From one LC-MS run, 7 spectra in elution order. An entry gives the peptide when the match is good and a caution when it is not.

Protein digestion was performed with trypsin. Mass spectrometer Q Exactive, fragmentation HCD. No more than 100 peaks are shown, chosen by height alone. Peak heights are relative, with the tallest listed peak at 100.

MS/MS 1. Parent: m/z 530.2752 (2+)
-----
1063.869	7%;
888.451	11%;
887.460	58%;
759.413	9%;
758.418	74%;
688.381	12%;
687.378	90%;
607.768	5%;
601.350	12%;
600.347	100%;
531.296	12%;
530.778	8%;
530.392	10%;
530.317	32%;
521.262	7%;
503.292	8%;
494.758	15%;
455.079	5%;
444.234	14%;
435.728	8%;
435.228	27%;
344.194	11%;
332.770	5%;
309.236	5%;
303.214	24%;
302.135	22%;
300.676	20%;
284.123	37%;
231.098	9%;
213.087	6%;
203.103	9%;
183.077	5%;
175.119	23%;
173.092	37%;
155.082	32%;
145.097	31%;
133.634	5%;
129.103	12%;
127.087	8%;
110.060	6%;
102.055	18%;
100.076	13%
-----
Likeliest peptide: ATEASPAEKR 99%
Calculated monoisotopic mass: 1058.5356 Da; Error: +0.2 ppm; Matched intensity: 81%; Residues the ladder does not order: A7-E8
Assignments:
102.055 Imm-E
145.097 a2
155.082 b2-H2O
173.092 b2
175.119 y1
203.103 internal TE-CO
213.087 internal TE-H2O
231.098 internal TE
284.123 b3-H2O
300.676 y5²⁺
302.135 b3
303.214 y2
344.194 y6²⁺
435.228 y8-H2O²⁺
435.728 y8-H2O²⁺ M+1
444.234 y8²⁺
494.758 y9²⁺
503.292 y4
600.347 y5
601.350 y5 M+1
687.378 y6
688.381 y6 M+1
758.418 y7
887.460 y8

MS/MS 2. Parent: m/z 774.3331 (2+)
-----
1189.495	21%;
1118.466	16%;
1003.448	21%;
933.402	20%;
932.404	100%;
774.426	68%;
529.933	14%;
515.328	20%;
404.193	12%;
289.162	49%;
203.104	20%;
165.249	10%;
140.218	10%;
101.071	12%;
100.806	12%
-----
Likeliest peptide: TEQADAPATSGDN(+0.98)NR 90%
Calculated monoisotopic mass: 1546.6496 Da; Error: +1.3 ppm; Matched intensity: 67%; Residues the ladder does not order: T1-Q3, P7-D12, N14-R15
Assignments:
101.071 Imm-Q
203.104 a2
289.162 y2
404.193 y3
932.404 y9
933.402 y9 M+1
1003.448 y10
1118.466 y11
1189.495 y12

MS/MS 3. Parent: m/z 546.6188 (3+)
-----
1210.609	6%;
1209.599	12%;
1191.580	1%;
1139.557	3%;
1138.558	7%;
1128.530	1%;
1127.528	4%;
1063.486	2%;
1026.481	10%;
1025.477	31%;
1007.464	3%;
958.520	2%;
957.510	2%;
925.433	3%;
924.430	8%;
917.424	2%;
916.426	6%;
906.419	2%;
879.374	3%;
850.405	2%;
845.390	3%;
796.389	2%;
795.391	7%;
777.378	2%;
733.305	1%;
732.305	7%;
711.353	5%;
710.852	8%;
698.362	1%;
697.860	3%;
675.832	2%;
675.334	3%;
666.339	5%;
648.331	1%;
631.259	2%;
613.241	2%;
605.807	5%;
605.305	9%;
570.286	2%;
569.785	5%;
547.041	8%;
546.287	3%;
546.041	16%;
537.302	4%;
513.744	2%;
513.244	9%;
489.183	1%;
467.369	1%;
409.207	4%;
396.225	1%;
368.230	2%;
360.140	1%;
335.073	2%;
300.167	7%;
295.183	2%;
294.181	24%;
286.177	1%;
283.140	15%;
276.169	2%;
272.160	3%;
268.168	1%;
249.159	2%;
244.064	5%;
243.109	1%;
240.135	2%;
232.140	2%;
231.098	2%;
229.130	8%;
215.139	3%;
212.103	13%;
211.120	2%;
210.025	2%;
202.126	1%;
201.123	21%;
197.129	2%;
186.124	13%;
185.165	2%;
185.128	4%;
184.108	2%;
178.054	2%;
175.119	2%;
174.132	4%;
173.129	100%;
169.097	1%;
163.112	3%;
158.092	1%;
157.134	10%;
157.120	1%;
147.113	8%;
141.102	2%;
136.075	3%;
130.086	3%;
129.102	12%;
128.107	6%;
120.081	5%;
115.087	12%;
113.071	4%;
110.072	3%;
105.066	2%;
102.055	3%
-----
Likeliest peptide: SIARAITEEEKDFK via the M+1 peak 90%
Calculated monoisotopic mass: 1635.8468 Da; Matched intensity: 63%; Residues the ladder does not order: S1-I2
Assignments:
102.055 Imm-E
120.081 Imm-F
129.102 y1-H2O
130.086 y1-NH3
147.113 y1
157.134 internal IA-CO
173.129 a2
174.132 a2 M+1
185.128 internal IA
197.129 internal IT-H2O
201.123 b2
202.126 b2 M+1
215.139 internal IT
231.098 internal TE
268.168 internal AIT-H2O
272.160 b3
276.169 y2-H2O
286.177 internal AIT
294.181 y2
295.183 y2 M+1
360.140 internal TEE
409.207 y3
489.183 internal TEEE
513.244 y8²⁺
513.744 y8²⁺ M+1
537.302 y4
546.287 precursor³⁺
569.785 y9²⁺
570.286 y9²⁺ M+1
605.305 y10²⁺
605.807 y10²⁺ M+1
648.331 y5-H2O
666.339 y5
777.378 y6-H2O
795.391 y6
796.389 y6 M+1
906.419 y7-H2O
924.430 y7
925.433 y7 M+1
1007.464 y8-H2O
1025.477 y8
1026.481 y8 M+1
1138.558 y9
1139.557 y9 M+1
1191.580 y10-H2O
1209.599 y10
1210.609 y10 M+1

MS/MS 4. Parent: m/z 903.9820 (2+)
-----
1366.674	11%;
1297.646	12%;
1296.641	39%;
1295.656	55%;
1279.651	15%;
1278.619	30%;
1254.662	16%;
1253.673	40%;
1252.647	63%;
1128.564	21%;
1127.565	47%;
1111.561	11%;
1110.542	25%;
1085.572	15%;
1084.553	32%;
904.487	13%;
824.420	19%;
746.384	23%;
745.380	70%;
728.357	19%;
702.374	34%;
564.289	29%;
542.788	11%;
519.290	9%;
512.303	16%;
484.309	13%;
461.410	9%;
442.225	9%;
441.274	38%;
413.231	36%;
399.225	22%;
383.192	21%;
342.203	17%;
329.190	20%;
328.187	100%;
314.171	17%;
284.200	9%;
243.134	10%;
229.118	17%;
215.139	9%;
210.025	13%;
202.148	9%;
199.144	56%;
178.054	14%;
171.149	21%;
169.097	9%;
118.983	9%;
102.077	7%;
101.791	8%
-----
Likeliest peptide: VVEIAPAPGLDPETR(+0.98)NK 70% / VVEIAPAPGLDPETRN(+0.98)K 10%
These differ only in where the modification sits.
Assignments (top candidate):
169.097 internal AP
171.149 a2
199.144 b2
215.139 internal EI-CO
229.118 internal VE
243.134 internal EI
314.171 internal EIA
328.187 b3
329.190 b3 M+1
342.203 internal VEI
383.192 internal PGLD
441.274 b4
484.309 a5
512.303 b5
519.290 y4
564.289 y10²⁺
728.357 y6-NH3
745.380 y6
746.384 y6 M+1
1110.542 y10-NH3
1127.565 y10
1128.564 y10 M+1
1278.619 y12-NH3
1295.656 y12
1366.674 y13

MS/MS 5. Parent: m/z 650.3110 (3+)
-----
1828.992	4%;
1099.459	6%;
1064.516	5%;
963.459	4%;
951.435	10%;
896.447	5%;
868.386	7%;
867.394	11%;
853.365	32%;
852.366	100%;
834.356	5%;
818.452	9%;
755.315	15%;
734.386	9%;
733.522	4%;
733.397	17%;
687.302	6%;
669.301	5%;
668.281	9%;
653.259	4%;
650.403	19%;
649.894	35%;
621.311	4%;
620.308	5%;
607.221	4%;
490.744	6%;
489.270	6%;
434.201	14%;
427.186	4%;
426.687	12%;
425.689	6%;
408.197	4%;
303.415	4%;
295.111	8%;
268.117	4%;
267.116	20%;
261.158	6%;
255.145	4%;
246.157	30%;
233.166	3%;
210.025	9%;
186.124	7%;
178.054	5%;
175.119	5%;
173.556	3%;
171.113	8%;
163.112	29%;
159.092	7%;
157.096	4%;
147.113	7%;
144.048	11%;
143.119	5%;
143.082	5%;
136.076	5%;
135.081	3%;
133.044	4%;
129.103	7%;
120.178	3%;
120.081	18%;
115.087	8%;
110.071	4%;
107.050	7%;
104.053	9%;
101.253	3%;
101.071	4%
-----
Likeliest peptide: AAGTRDN(+0.98)PTLVPSC(+57.02)FDAR 90%
Calculated monoisotopic mass: 1947.9109 Da; Error: +0.2 ppm; Matched intensity: 49%; Residues the ladder does not order: G3-N7, P8-T9, C14-D16
Assignments:
115.087 a2
120.081 Imm-F
133.044 Imm-C(cam)
143.082 b2
175.119 y1
246.157 y2
426.687 y7²⁺
427.186 y7²⁺ M+1
434.201 b9-H2O²⁺
490.744 b10-H2O²⁺
607.221 internal PSC(+57.02)FD
668.281 y5
669.301 b7-H2O
687.302 b7
755.315 y6
834.356 y7-H2O
852.366 y7
853.365 y7 M+1
867.394 b9-H2O
868.386 b9-NH3
951.435 y8
1064.516 y9

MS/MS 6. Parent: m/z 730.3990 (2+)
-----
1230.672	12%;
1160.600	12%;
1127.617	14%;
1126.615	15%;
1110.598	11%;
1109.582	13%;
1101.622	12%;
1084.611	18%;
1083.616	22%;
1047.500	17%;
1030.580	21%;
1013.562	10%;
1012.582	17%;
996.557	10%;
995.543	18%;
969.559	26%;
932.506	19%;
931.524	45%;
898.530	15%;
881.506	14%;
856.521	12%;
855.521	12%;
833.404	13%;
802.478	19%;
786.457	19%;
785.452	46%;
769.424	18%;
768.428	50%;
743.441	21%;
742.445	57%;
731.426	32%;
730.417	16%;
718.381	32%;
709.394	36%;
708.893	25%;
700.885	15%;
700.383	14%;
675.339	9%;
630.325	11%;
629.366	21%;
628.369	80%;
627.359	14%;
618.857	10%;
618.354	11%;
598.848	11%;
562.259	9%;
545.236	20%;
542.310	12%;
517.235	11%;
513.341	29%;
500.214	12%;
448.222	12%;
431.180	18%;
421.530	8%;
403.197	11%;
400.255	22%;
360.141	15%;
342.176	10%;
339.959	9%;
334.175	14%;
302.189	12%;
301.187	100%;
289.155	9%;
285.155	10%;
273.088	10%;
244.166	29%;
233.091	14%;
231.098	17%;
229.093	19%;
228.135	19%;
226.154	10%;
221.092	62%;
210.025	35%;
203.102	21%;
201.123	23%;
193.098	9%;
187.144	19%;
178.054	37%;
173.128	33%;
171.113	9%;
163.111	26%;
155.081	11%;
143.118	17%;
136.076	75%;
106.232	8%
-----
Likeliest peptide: YGLNNIR(+0.98)DLVGPK 90%
Calculated monoisotopic mass: 1458.7831 Da; Error: +0.3 ppm; Matched intensity: 46%; Residues the ladder does not order: Y1-G2, P12-K13
Assignments:
136.076 Imm-Y
143.118 internal GL-CO
155.081 internal GP
171.113 internal GL
193.098 a2
221.092 b2
226.154 y2-H2O
228.135 internal LN
229.093 internal NN
244.166 y2
285.155 internal GLN
301.187 y3
302.189 y3 M+1
334.175 b3
342.176 internal LNN
400.255 y4
448.222 b4
513.341 y5
545.236 b5-NH3
562.259 b5
628.369 y6
675.339 b6
768.428 y7-NH3
769.424 y7-NH3 M+1
785.452 y7
786.457 y7 M+1
881.506 y8-NH3
898.530 y8
995.543 y9-NH3
1012.582 y9
1109.582 y10-NH3
1126.615 y10
1127.617 y10 M+1

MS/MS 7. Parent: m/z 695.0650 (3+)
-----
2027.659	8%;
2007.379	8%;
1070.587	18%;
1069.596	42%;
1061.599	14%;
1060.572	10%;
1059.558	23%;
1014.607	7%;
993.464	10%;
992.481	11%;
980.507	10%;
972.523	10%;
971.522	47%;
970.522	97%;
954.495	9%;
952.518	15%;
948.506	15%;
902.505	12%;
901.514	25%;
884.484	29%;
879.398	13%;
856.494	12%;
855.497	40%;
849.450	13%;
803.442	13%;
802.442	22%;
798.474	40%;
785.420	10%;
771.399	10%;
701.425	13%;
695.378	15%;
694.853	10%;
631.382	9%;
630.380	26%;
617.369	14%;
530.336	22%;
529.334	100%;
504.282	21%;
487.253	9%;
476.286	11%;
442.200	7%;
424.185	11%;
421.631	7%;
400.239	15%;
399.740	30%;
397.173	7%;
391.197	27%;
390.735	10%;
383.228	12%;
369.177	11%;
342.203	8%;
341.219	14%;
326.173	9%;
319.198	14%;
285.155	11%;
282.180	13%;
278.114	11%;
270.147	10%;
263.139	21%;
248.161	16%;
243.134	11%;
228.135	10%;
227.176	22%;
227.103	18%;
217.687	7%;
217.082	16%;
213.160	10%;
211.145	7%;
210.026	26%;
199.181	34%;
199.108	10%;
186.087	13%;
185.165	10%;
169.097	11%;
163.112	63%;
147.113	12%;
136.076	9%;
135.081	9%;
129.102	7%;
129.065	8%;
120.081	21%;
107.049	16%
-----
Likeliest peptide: ILNYLGQVLVN(+0.98)GPATPLATK 90%
Calculated monoisotopic mass: 2082.1725 Da; Error: +0.3 ppm; Matched intensity: 68%; Residues the ladder does not order: G6-Q7, P16-L17
Assignments:
129.102 y1-H2O
136.076 Imm-Y
147.113 y1
169.097 internal PA
185.165 internal VL-CO
186.087 internal GQ
199.108 internal TP
199.181 a2
211.145 internal PL
213.160 internal VL
227.176 b2
228.135 internal LN
248.161 y2
270.147 internal PAT
278.114 internal NY
282.180 internal PLA
285.155 internal GQV
319.198 y3
341.219 b3
342.203 y7-H2O²⁺
369.177 internal VN(+0.98)GP
383.228 internal ATPL
390.735 y8-H2O²⁺
391.197 internal LNY
399.740 y8²⁺
400.239 y8²⁺ M+1
476.286 a4
487.253 b4-NH3
504.282 b4
529.334 y5
530.336 y5 M+1
617.369 b5
630.380 y6
631.382 y6 M+1
701.425 y7
785.420 b7-NH3
798.474 y8
802.442 b7
803.442 b7 M+1
855.497 y9
856.494 y9 M+1
884.484 b8-NH3
901.514 b8
952.518 y10-H2O
970.522 y10
971.522 y10 M+1
972.523 y10 M+2
1014.607 b9
1069.596 y11